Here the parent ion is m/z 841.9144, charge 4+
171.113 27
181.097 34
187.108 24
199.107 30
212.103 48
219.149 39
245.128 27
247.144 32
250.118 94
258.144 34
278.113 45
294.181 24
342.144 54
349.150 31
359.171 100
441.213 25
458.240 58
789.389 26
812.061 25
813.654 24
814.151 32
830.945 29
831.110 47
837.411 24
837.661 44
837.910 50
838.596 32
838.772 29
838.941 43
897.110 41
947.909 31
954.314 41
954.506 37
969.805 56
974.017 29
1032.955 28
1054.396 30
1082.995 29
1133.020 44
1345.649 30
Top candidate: NPFVFAPTLLTVAVHFEEVAKSC(cam)C(cam)EEQNK
Certainty: fairly confident
Calculated mass: 3363.6268 Da
Intensity explained: 42%
Bond coverage: 8 of 28
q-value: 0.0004
Measured neutral mass: 3363.628 Da
Stretches of unproven order: N1-P2, F5-A6, P7-L10, T11-V12, A13-V14, H15-K21, S22-K29
Fragment matches:
212.103,b2
342.144,b3-NH3
359.171,b3
441.213,b4-NH3
458.240,b4
837.411,precursor-H2O++++
837.661,precursor-NH3++++
837.910,precursor-NH3++++ M+1
897.110,y23+++
947.909,y15++
969.805,y25+++
1032.955,y17++
1054.396,y8
1133.020,y19++

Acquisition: Experimental condition: material: plasma. The digesting enzyme was trypsin. Fragmentation by HCD.